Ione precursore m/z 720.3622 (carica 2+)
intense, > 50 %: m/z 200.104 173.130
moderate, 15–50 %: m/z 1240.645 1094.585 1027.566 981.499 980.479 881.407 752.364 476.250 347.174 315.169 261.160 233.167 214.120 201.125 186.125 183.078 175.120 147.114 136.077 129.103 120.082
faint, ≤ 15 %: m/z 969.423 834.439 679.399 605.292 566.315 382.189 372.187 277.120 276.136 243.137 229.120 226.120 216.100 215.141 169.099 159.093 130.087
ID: AQFLVEFESQNK
ID confidence: 0.99
Other possibilities: n/a
Modified residues: none | Formula: C65H98N16O21 | Theoretical neutral mass: 1438.7092 Da | Precursor mass error: +0.4 ppm | Residues whose order the peaks leave open: A1-Q2, S9-Q10
Ion assignments:
| m/z | ion |
|---|---|
| 120.082 | immonium F |
| 129.103 | y1-H2O |
| 130.087 | y1-NH3 |
| 147.114 | y1 |
| 183.078 | b2-NH3 |
| 200.104 | b2 |
| 201.125 | int(VE-CO) |
| 216.100 | int(SQ) |
| 229.120 | int(VE) |
| 261.160 | y2 |
| 276.136 | int(QF) |
| 277.120 | int(EF) |
| 347.174 | b3 |
| 372.187 | y3-NH3 |
| 476.250 | y4 |
| 605.292 | y5 |
| 752.364 | y6 |
| 881.407 | y7 |
| 980.479 | y8 |

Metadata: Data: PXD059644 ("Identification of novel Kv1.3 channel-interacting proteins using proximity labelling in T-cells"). Taxonomy: Homo sapiens. The sample: strain: Jurkat clone E6-1; material: cells; medium: RPMI-1640 with 10% FBS. enzyme=trypsin. Measurements were performed with Q Exactive as the instrument. Fragment m/z values are singly charged equivalents where a charge could be assigned, and as recorded otherwise.